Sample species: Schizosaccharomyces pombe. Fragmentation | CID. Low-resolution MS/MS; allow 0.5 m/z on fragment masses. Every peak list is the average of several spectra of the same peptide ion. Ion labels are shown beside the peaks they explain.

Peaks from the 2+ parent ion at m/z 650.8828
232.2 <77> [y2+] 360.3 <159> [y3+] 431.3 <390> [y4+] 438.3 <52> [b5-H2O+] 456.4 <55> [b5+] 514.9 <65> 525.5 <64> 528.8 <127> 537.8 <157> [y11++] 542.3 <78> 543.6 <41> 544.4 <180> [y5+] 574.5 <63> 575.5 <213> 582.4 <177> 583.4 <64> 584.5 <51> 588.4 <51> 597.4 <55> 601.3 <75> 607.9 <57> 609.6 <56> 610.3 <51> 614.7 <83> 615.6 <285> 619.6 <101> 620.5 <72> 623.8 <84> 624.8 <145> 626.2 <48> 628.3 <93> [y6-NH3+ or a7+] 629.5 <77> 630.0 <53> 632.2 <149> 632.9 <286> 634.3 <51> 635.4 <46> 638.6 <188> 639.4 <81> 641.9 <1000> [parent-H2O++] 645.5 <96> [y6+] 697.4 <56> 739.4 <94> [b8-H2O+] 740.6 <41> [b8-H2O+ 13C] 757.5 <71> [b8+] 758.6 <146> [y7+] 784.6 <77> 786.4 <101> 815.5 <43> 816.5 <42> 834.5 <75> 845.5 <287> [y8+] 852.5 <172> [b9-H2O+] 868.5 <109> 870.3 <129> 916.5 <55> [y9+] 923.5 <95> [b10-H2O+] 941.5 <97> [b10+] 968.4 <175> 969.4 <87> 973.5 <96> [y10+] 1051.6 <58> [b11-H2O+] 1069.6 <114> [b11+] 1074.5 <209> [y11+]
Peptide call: ILTGASLTLAQGR
Match confidence: 0.99
Modified residues: none | Molecular formula: C56H101N17O18 | Bonds covered: 10 of 12 | Organism: Schizosaccharomyces pombe